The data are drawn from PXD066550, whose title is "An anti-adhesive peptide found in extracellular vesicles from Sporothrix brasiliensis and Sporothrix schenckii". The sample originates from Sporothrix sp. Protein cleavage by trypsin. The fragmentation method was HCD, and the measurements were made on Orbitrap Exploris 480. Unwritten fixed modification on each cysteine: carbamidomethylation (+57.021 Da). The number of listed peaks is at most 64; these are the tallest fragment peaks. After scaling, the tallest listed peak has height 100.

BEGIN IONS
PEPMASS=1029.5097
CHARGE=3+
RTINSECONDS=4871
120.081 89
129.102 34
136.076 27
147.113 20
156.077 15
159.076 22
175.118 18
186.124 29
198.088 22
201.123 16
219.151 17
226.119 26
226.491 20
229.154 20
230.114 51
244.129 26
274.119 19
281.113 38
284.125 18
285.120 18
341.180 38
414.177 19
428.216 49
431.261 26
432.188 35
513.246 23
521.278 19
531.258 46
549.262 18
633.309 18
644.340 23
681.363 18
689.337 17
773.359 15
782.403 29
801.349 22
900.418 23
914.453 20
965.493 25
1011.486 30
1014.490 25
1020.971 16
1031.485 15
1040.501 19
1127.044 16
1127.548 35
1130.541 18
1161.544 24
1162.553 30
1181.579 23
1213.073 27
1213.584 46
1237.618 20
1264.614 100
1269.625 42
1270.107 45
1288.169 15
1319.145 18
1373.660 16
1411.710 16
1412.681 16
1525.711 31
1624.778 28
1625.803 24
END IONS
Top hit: GTGSFVITASM(ox)SGHIVNFPQEQTSYNVAK (fairly high, 90%)
Elemental formula: C135H208N36O45S; Calculated mass: 3085.4815 Da; Precursor mass error: +8.3 ppm; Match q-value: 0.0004; Source protein: L-xylulose reductase (LXR1, A0ABP0BAT8); Precursor neutral mass: 3085.507 Da
Identified fragments: y11 (1264.614), immonium F (120.081), QT internal (230.114), y22++ 13C (1213.584), b6-H2O (531.258), y23++ (1269.625), y6++ (341.180), b5-H2O (432.188), y20++ 13C (1127.548), y1-H2O (129.102), y13 (1525.711), y21++ (1162.553), y7 (782.403), y14 (1624.778), y22++ (1213.073), immonium Y (136.076), PQ internal (226.119), y4 (431.261), b7-H2O (644.340), b2 (159.076), b3-H2O (198.088), y23-CH4SO++ (1237.618), y1 (147.113), b6 (549.262), b4-H2O (285.120), y24++ (1319.145), y6 (681.363), y12 (1411.710), y20++ (1127.044), y2-NH3 (201.123)